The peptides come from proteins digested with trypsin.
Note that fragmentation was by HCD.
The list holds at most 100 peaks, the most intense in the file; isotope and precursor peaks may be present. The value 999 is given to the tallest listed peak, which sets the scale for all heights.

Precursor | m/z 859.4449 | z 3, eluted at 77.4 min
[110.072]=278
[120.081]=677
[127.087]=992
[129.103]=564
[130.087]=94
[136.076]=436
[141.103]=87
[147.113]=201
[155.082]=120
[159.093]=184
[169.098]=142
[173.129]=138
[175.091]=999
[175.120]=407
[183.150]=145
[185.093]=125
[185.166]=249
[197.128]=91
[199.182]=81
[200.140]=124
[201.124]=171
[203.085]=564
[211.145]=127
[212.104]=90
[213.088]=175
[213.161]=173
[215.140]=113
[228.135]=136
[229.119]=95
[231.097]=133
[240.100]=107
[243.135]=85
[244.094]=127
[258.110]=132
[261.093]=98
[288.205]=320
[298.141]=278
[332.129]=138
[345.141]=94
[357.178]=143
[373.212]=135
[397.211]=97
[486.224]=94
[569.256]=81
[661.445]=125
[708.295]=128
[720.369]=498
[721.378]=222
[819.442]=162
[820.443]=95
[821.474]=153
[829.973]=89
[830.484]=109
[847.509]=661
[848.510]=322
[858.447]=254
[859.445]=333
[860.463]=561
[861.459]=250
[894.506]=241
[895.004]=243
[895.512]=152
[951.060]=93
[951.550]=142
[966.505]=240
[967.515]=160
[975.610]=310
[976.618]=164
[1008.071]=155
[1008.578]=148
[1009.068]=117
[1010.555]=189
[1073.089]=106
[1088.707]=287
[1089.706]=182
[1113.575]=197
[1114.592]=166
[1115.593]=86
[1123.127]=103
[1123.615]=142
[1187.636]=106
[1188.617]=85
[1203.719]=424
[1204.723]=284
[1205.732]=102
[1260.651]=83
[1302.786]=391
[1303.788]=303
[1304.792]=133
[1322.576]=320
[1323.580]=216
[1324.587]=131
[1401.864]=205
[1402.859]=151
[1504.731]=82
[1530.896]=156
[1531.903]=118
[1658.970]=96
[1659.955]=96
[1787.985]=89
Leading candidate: AMETENLEQEVVDLKGELFLLR
Estimated confidence: 0.99
Modified residues: none; Elemental formula: C113H186N28O38S; Calculated mass: 2575.3204 Da; Intensity explained: 50%; Neutral mass: 2575.313 Da; Order taken from the database: A1-M2, T4-E5, D13-L14, G16-E17, L18-L20
Assigned peaks:
y1 175.120
y2 288.205
y5 661.445
y7 847.509
y8 975.610
y10 1203.719
y11 1302.786
y12 1401.864
y13 1530.896
y14 1658.970
y14++ 829.973
y15 1787.985
y15++ 894.506
y16++ 951.060
y17++ 1008.071
y19++ 1123.127
y20++ 1187.636
b2 203.085
b3 332.129
y7-NH3 830.484
y14-NH3++ 821.474
y19-NH3++ 1114.592
a2 175.091
internal-NL-CO 200.140
internal-EV-CO 201.124
internal-LE-CO 215.140
internal-NL 228.135
internal-EV 229.119
internal-EQ-H2O 240.100
internal-LE 243.135
internal-EN 244.094
internal-EQ 258.110
internal-ME 261.093
internal-TEN 345.141
internal-ENL 357.178
internal-ENLE 486.224
F immonium 120.081
y7 iso1 848.510
y15++ iso1 895.004
y15++ iso2 895.512
y8 iso1 976.618
y17++ iso1 1008.578
y10 iso1 1204.723
y10 iso2 1205.732
y11 iso1 1303.788
y11 iso2 1304.792
y12 iso1 1402.859
y13 iso1 1531.903
Probably mixed in: IVEDFFFVPGYDIR, 2+, precursor 858.93. Ions: b2 213.161, y6 720.369, y7 819.442, y8 966.505, y9 1113.575, y10 1260.651, y12 1504.731